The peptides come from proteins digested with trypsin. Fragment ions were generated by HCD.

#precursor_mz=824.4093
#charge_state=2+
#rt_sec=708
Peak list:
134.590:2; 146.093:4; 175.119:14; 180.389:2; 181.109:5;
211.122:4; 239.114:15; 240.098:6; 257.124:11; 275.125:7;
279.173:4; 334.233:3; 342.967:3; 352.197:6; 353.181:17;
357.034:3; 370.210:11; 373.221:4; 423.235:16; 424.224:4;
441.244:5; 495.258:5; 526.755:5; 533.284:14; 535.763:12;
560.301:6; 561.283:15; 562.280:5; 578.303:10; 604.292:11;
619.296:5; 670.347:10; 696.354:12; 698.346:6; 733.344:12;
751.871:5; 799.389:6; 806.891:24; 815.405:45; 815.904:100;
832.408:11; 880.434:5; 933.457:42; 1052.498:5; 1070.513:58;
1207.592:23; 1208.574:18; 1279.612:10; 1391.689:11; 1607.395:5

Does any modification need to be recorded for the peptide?
Yes, the peptide carries carbamidomethylation on C11.

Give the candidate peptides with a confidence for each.
QQLAHHTVNGC[Carbamidomethyl]NLR (prob. 99%)

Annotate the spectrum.
175.119: y1
562.280: y4
619.296: y5
733.344: y6
832.408: y7
933.457: y8
1070.513: y9
535.763: y9(2+)
1207.592: y10
604.292: y10(2+)
1391.689: y12
696.354: y12(2+)
257.124: b2
370.210: b3
441.244: b4
578.303: b5
1052.498: y9-18
526.755: y9-18(2+)
751.871: y13-17(2+)
239.114: b2-18
240.098: b2-17
352.197: b3-18
353.181: b3-17
423.235: b4-18
424.224: b4-17
560.301: b5-18
561.283: b5-17
698.346: b6-17
799.389: b7-17
815.405: p-18(2+)
815.904: p-17(2+)
275.125: internal-HH

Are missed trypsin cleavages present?
None.

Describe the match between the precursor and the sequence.
Theory gives m/z 824.4103; the error is then -1.2 ppm.

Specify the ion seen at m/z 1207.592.
Identity of m/z 1207.592: y10 - the last 10 residues (HHTVNGCNLR), charge 1+.

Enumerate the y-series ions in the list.
y1, y4, y5, y6, y7, y8, y9, y10 and y12.